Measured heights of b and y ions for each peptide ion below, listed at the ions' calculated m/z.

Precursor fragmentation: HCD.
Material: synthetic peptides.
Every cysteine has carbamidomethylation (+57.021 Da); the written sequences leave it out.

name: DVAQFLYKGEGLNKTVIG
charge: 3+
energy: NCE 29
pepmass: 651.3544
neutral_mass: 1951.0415
Mz: [189.123,215.103,286.140,372.734,414.198,517.334,558.325,561.267,631.377,639.856,674.351,696.398,769.932,782.412,801.483,832.936,833.962,837.414,869.480,882.470,930.525,987.547,1022.531,1115.642]
height: [417,999,298,15,155,42,139,128,95,220,86,254,672,29,81,104,232,45,604,107,29,117,32,30]
label: ["y_2","b_2","b_3","y_7^2","b_4","y_5","y_11^2","b_5","y_6","y_12^2","b_6","y_13^2","y_14^2","b_14^2","y_8","b_15^2","y_15^2","b_7","y_16^2","b_16^2","y_9","y_10","b_9","y_11"]

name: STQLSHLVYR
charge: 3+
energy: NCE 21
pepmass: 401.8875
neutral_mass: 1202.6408
Mz: [175.119,189.087,275.671,317.146,327.664,338.182,344.200,387.716,430.230,437.251,444.259,508.288,550.335,558.812,687.394,767.405,774.426,887.510]
height: [30,369,19,35,22,142,200,353,15,194,613,999,192,314,66,13,158,25]
label: ["y_1","b_2","y_4^2","b_3","b_6^2","y_2","y_5^2","y_6^2","b_4","y_3","y_7^2","y_8^2","y_4","y_9^2","y_5","b_7","y_6","y_7"]

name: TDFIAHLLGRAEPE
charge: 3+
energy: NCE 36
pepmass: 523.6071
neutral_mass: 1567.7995
Mz: [148.060,217.082,245.113,343.169,364.150,374.156,477.234,511.275,546.793,548.271,562.814,598.333,601.294,603.336,658.315,662.854,676.870,685.330,734.383,771.400,798.414,884.484,1021.543,1092.580,1195.658,1205.664]
height: [51,691,900,13,115,8,18,570,166,11,13,22,36,71,522,14,91,23,53,999,13,911,285,330,21,26]
label: ["y_1","b_2","y_2","b_6^2","b_3","y_3","b_4","y_9^2","y_10^2","b_5","b_10^2","b_11^2","y_5","y_11^2","y_6","b_12^2","y_12^2","b_6","y_13^2","y_7","b_7","y_8","y_9","y_10","b_11","y_11"]